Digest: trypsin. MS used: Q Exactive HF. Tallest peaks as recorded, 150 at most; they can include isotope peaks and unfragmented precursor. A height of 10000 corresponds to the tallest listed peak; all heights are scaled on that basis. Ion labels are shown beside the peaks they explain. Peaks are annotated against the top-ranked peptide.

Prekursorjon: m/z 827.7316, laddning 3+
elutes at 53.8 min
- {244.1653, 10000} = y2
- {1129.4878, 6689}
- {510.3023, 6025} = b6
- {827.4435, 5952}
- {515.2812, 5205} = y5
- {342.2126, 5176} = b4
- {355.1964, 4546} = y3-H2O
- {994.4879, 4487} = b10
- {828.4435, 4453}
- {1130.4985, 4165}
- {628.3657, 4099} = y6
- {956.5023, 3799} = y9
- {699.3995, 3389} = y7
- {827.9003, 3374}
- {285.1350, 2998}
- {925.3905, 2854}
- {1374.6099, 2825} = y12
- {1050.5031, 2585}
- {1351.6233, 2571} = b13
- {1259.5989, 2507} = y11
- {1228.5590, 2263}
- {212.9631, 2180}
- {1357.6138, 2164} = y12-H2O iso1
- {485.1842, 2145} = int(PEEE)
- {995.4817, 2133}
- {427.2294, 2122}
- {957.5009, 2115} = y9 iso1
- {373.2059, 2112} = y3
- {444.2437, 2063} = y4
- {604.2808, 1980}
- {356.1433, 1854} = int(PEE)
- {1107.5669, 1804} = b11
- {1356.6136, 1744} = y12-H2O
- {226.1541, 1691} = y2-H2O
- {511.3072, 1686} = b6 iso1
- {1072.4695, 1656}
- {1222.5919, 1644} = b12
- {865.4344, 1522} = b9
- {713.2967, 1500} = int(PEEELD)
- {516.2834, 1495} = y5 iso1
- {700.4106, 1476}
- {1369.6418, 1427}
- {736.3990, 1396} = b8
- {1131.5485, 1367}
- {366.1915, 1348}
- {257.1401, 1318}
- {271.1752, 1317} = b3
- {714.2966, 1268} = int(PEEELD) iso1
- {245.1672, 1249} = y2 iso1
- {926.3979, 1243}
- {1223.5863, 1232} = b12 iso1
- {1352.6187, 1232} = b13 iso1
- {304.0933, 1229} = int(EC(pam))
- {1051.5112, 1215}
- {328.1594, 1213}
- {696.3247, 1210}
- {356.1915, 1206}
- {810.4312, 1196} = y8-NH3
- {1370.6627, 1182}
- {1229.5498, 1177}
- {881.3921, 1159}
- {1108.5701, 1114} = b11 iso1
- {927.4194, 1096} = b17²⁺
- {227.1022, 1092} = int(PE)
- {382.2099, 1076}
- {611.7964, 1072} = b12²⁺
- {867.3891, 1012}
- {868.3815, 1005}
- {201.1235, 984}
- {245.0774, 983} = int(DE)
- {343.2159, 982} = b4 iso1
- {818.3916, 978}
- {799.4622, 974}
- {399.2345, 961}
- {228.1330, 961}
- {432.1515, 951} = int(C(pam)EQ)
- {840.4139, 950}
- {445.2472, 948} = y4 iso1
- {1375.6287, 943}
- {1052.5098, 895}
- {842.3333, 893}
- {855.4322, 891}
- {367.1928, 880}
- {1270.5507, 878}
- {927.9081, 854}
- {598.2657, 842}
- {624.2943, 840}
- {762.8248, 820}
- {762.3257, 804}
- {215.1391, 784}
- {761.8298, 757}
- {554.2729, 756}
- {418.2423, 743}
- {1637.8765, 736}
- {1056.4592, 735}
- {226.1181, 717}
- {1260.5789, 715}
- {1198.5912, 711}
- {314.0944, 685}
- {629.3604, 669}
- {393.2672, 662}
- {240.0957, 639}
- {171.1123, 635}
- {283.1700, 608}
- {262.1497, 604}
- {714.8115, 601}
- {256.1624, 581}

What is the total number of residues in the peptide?
The peptide is 23 residues long.

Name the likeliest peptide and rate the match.
KAAAPAPEEELDEC(pam)EQALAAEPK
Reliability: 0.99
Alternative assignments: none in contention

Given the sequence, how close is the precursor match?
We calculate m/z 827.7320, so the error is -0.4 ppm.

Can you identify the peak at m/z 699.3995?
The ion observed at m/z 699.3995 is y7. It represents the last 7 residues (ALAAEPK), charge 1+.